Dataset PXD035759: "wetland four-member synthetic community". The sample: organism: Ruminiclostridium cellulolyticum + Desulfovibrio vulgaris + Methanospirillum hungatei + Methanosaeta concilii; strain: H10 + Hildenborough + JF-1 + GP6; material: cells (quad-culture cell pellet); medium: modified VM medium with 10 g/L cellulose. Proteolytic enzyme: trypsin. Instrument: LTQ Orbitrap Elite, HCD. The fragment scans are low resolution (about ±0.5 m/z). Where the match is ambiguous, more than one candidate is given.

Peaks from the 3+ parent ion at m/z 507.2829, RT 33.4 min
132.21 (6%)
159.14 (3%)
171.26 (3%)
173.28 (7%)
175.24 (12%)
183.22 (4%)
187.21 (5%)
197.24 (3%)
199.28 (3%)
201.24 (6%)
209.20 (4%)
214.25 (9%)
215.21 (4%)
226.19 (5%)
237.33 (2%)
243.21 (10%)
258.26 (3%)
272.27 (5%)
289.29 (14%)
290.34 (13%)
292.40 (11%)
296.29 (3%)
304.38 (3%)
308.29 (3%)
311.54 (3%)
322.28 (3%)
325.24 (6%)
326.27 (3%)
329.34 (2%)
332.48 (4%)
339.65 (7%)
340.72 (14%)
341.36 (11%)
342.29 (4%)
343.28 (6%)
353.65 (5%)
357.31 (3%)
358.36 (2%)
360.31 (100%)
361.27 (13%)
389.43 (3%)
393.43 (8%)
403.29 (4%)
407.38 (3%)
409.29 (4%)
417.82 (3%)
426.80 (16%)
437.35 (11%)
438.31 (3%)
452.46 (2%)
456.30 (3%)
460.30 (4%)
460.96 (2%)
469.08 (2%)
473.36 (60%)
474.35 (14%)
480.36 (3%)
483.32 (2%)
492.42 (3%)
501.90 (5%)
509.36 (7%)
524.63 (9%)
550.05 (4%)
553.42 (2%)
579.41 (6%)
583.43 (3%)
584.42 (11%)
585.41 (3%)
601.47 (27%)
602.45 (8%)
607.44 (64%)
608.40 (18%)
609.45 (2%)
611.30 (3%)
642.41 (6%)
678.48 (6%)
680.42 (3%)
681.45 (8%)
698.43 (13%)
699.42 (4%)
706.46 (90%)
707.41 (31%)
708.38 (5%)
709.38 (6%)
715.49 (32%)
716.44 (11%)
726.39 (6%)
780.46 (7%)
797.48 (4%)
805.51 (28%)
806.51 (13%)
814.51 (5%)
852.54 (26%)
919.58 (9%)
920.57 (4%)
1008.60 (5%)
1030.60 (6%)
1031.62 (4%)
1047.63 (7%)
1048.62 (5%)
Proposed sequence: DALHAVVVNQLANR
P(correct): 0.99
Modifications: none; Molecular formula: C65H110N22O20; Monoisotopic mass: 1518.8267 Da; Mass error: +0.1 ppm; Cleavages seen: 10 of 13; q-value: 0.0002; Source protein: Large ribosomal subunit protein uL4 (rplD, B8I7Y0); Protein positions: 31-44
Ions assigned: {"a_2": 159.14, "y_1": 175.24, "b_2": 187.21, "y_2": 289.29, "y_3-NH3": 343.28, "y_3": 360.31, "y_3 13C": 361.27, "b_4": 437.35, "b_4 13C": 438.31, "y_4": 473.36, "y_4 13C": 474.35, "b_10^2": 524.63, "y_5-H2O": 583.43, "y_5-NH3": 584.42, "y_5-NH3 13C": 585.41, "y_5": 601.47, "y_5 13C": 602.45, "b_6": 607.44, "b_6 13C": 608.40, "y_6-NH3": 698.43, "y_6-NH3 13C": 699.42, "b_7": 706.46, "b_7 13C": 707.41, "y_6": 715.49, "y_6 13C": 716.44, "b_8": 805.51, "b_8 13C": 806.51, "y_7": 814.51, "b_9": 919.58, "b_9 13C": 920.57, "b_10": 1047.63, "b_10 13C": 1048.62}